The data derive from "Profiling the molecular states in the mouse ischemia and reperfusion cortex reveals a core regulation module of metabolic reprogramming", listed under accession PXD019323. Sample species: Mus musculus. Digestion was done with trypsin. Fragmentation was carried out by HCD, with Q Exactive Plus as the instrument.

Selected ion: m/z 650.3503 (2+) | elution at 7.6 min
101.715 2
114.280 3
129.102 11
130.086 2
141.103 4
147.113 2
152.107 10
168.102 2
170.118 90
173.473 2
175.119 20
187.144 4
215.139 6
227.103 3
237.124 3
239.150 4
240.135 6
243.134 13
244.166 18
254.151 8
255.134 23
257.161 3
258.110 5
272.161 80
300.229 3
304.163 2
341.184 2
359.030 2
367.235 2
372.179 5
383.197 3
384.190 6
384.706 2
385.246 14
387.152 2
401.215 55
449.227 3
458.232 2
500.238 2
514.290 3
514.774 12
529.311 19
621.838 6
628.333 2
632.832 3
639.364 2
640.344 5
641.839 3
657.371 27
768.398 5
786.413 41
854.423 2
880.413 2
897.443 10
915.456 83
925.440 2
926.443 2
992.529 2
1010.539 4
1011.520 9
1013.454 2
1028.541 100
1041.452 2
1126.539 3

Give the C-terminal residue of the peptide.
Arginine, written R.

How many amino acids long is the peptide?
10 residues in total.

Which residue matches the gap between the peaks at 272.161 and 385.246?
A difference of 113.085 is observed; it matches leucine or isoleucine (L/I), residue mass 113.084.

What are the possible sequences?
{"GK(+86.04)LEEQKPER": "strong"}

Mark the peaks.
175.119: y1; 304.163: y2; 401.215: y3; 529.311: y4; 657.371: y5; 786.413: y6; 915.456: y7; 458.232: y7 2+; 1028.541: y8; 514.774: y8 2+; 621.838: y9 2+; 272.161: b2; 385.246: b3; 514.290: b4; 384.190: y3-NH3; 639.364: y5-H2O; 640.344: y5-NH3; 768.398: y6-H2O; 384.706: y6-H2O 2+; 897.443: y7-H2O; 449.227: y7-H2O 2+; 1010.539: y8-H2O; 1011.520: y8-NH3; 254.151: b2-H2O; 255.134: b2-NH3; 367.235: b3-H2O; 244.166: a2; 641.839: precursor-NH3 2+; 215.139: int(LE-CO); 227.103: int(PE); 243.134: int(LE); 257.161: int(QK); 258.110: int(EQ); 372.179: int(LEE); 387.152: int(EEQ); 500.238: int(LEEQ)

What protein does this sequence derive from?
Translationally-controlled tumor protein (Tpt1, P63028), residues 101 to 110.

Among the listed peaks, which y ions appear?
y1, y2, y3, y4, y5, y6, y7, y8 and y9.

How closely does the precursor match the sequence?
With a calculated m/z of 650.3488, the error comes to +2.3 ppm.